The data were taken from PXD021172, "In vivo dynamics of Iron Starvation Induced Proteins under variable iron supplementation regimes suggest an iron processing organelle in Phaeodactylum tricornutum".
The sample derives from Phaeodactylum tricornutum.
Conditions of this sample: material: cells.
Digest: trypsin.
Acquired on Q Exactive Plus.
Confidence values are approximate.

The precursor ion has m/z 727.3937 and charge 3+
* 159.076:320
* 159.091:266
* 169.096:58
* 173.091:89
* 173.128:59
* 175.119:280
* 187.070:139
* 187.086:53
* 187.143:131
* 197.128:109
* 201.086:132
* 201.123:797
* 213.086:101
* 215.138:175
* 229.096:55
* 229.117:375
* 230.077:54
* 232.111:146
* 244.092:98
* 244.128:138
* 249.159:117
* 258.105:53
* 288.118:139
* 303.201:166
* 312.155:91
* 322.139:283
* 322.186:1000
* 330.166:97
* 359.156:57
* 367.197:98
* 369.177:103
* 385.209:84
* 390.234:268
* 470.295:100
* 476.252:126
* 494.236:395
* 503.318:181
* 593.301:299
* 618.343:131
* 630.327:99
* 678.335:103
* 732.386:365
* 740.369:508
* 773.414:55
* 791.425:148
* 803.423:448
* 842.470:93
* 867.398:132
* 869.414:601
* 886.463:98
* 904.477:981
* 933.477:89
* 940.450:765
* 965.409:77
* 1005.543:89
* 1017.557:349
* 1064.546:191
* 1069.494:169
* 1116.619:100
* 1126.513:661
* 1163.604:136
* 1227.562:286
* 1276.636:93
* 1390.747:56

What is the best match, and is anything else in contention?
SAYLDKLLC(cam)VLTANDLSGVK - 99%

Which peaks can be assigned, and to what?
904.477 = y(9)+; 803.423 = y(8)+; 732.386 = y(7)+; 1017.557 = y(10)+; 159.076 = b(2)+; 322.139 = b(3)+; 390.234 = y(4)+; 1064.546 = b(9)+; 503.318 = y(5)+; 303.201 = y(3)+; 791.425 = b(7)+; 244.128 = SGV internal; 1163.604 = b(10)+; 618.343 = y(6)+; 678.335 = b(6)+; 1116.619 = y(11)+; 470.295 = LDKL internal; 630.327 = b(11)-NH3++; 886.463 = y(9)-H2O+; 1276.636 = y(12)+; 773.414 = b(7)-H2O+

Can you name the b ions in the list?
b2, b3, b6, b7, b9 and b10.

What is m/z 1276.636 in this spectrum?
It is y(12)+ at m/z 1276.636: the last 12 residues (CVLTANDLSGVK), charge 1+.